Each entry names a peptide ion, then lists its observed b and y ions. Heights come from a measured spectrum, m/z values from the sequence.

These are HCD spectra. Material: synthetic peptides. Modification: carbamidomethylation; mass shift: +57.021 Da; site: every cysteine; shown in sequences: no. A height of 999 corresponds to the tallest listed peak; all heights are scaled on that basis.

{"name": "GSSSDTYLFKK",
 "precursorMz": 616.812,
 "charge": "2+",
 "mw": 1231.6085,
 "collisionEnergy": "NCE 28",
 "moz": [145.061, 147.113, 232.093, 275.208, 319.125, 400.239, 422.276, 434.152, 457.753, 501.269, 535.199, 535.360, 544.785, 588.301, 698.263, 698.424, 799.471, 811.347, 914.498, 958.415, 1001.530, 1086.510, 1088.562],
 "y": [291, 241, 34, 379, 16, 33, 455, 84, 97, 374, 50, 306, 999, 408, 58, 325, 673, 50, 700, 40, 873, 21, 694],
 "annotation": ["b2", "y1", "b3", "y2", "b4", "y6++", "y3", "b5", "y7++", "y8++", "b6", "y4", "y9++", "y10++", "b7", "y5", "y6", "b8", "y7", "b9", "y8", "b10", "y9"]}

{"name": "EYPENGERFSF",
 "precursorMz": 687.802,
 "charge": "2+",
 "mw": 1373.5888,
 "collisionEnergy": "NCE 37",
 "moz": [166.086, 253.118, 293.113, 343.169, 541.749, 556.288, 605.262, 685.330, 742.352, 856.395, 985.437, 1082.490],
 "y": [178, 96, 48, 34, 136, 162, 10, 64, 351, 999, 838, 729],
 "annotation": ["y1", "y2", "b2", "y5++", "y9++", "y4", "b10++", "y5", "y6", "y7", "y8", "y9"]}

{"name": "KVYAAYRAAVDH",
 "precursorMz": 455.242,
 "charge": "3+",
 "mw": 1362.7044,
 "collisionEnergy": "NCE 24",
 "moz": [156.077, 228.171, 256.627, 271.104, 334.677, 370.172, 391.234, 416.209, 426.740, 441.209, 451.728, 462.271, 487.246, 497.777, 512.246, 533.308, 547.311, 568.778, 604.825, 618.312, 668.347, 696.372, 831.411, 902.448, 973.485, 1136.548],
 "y": [381, 80, 2, 102, 2, 21, 14, 15, 15, 16, 72, 8, 181, 12, 18, 10, 15, 999, 147, 535, 5, 2, 10, 16, 25, 4],
 "annotation": ["y1", "b2", "y5++", "y2", "y6++", "y3", "b3", "y7++", "b7++", "y4", "y8++", "b4", "y9++", "b9++", "y5", "b5", "b10++", "y10++", "b11++", "y11++", "y6", "b6", "y7", "y8", "y9", "y10"]}

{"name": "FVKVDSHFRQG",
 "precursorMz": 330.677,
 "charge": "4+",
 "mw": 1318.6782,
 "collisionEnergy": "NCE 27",
 "moz": [322.667, 358.521, 360.199, 366.183, 391.544, 423.696, 473.230, 507.267, 537.278, 644.326, 731.358, 846.385, 945.454],
 "y": [238, 119, 159, 544, 384, 324, 999, 507, 876, 92, 167, 249, 106],
 "annotation": ["y5++", "y9+++", "y3", "y6++", "y10+++", "y7++", "y8++", "y4", "y9++", "y5", "y6", "y7", "y8"]}

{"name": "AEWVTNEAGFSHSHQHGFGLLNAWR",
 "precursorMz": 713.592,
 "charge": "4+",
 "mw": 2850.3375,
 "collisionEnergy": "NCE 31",
 "moz": [175.119, 201.087, 387.166, 479.250, 486.235, 546.278, 585.812, 674.666, 717.680, 718.371, 755.695, 761.887, 769.363, 789.377, 822.400, 830.416, 873.932, 884.427, 947.466, 975.977, 1011.496, 1033.558, 1076.017, 1133.038, 1170.617, 1183.562],
 "y": [268, 506, 433, 46, 75, 185, 200, 221, 113, 148, 265, 181, 90, 999, 417, 185, 250, 192, 127, 468, 497, 257, 159, 127, 102, 240],
 "annotation": ["y1", "b2", "b3", "y12+++", "b4", "y4", "y10++", "y18+++", "y19+++", "y12++", "y20+++", "y13++", "b21+++", "y21+++", "y22+++", "y14++", "y15++", "y23+++", "y16++", "y17++", "y18++", "y9", "y19++", "y20++", "y10", "y21++"]}

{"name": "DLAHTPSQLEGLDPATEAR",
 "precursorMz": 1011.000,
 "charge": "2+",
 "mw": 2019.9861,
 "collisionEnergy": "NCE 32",
 "moz": [175.119, 246.156, 437.214, 538.262, 644.336, 861.426, 929.469, 1058.511, 1171.595, 1377.664, 1386.686, 1483.739, 1584.786],
 "y": [103, 107, 220, 361, 999, 76, 154, 78, 51, 64, 46, 523, 139],
 "annotation": ["y1", "y2", "b4", "b5", "y6", "y16++", "y9", "y10", "y11", "b13", "y13", "y14", "y15"]}

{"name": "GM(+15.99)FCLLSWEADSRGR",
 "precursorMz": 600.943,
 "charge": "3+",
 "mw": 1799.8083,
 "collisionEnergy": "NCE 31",
 "moz": [175.119, 205.064, 232.140, 238.140, 331.172, 352.133, 395.694, 475.274, 488.733, 532.249, 588.791, 590.300, 645.333, 661.338, 725.349, 790.380, 798.883, 1063.492],
 "y": [26, 163, 6, 35, 11, 36, 9, 71, 38, 174, 295, 6, 304, 16, 476, 29, 999, 8],
 "annotation": ["y1", "b2", "y2", "y4++", "y6++", "b3", "y7++", "y4", "y8++", "y9++", "y10++", "y5", "y11++", "y6", "y12++", "y7", "y13++", "y9"]}

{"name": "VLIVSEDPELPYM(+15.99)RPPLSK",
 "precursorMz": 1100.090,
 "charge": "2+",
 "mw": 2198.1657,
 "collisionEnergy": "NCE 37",
 "moz": [213.160, 234.145, 326.244, 425.312, 541.334, 552.797, 697.436, 722.387, 1104.587, 1217.671, 1443.766, 1558.793, 1774.868],
 "y": [999, 29, 412, 55, 150, 21, 44, 21, 191, 38, 143, 25, 16],
 "annotation": ["b2", "y2", "b3", "b4", "y5", "y9++", "y6", "y12++", "y9", "y10", "y12", "y13", "y15"]}

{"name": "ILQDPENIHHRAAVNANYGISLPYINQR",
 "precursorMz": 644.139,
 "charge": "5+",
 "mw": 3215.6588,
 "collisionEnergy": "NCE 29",
 "moz": [175.119, 227.175, 265.656, 303.178, 347.188, 355.234, 395.714, 417.220, 452.256, 470.261, 530.305, 570.301, 593.980, 599.304, 631.994, 677.355, 686.349, 693.368, 696.356, 705.356, 712.873, 719.378, 748.392, 772.061, 790.421, 810.399, 811.918, 854.948, 861.452, 890.466, 903.505, 923.483, 947.488, 990.537, 1029.019, 1057.530, 1114.072, 1157.588],
 "y": [57, 197, 7, 19, 11, 46, 709, 95, 27, 39, 211, 21, 19, 12, 120, 23, 27, 219, 12, 85, 32, 13, 14, 18, 999, 18, 17, 18, 19, 58, 37, 23, 165, 40, 43, 146, 15, 26],
 "annotation": ["y1", "b2", "y4++", "y2", "y5++", "b3", "y6++", "y3", "y7++", "b4", "y4", "b15+++", "b16+++", "b10++", "b17+++", "b11++", "b18+++", "y5", "b6", "b19+++", "b12++", "y12++", "b13++", "b21+++", "y6", "b7", "y14++", "b15++", "y15++", "b16++", "y7", "b8", "b17++", "y8", "b18++", "b19++", "b20++", "b21++"]}